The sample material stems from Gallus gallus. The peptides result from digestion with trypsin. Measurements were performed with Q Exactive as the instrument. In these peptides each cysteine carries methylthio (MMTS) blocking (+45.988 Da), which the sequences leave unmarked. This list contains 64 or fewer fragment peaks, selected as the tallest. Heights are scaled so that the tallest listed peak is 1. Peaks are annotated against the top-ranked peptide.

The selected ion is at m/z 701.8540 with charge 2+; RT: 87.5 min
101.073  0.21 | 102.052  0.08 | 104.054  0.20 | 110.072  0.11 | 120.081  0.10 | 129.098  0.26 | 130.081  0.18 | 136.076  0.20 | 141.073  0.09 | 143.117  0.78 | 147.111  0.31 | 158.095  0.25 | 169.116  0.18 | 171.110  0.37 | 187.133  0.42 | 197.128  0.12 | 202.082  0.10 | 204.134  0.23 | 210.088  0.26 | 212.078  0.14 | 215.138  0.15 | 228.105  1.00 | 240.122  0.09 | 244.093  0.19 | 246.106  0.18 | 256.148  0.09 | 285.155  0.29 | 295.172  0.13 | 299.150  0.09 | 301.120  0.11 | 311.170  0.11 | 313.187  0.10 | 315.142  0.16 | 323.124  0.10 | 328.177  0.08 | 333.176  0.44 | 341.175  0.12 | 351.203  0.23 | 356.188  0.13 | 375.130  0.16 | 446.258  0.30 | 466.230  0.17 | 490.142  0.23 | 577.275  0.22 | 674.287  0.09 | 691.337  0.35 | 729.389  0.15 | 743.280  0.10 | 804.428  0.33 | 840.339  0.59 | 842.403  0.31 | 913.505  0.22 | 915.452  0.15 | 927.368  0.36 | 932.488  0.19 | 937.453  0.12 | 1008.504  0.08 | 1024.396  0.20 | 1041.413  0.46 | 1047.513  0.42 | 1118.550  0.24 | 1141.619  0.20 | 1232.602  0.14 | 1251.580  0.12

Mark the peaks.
{"104.054": "imm. M", "143.117": "a2", "147.111": "y1", "171.110": "b2", "285.155": "b3", "333.176": "y3", "356.188": "b4", "446.258": "y4", "691.337": "y6", "804.428": "y7", "915.452": "y8-NH3", "932.488": "y8", "1047.513": "y9", "1118.550": "y10", "1232.602": "y11"}

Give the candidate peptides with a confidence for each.
GLNADQLNMLGEK
Probability correct: 99%
Further peaks fit a co-eluting peptide: GSTINSPCQDFGK (2+, m/z 700.30): y2 204.134, b3 246.106, y3 351.203, y4 466.230, y6 743.280, y7 840.339, y8 927.368, y9 1041.413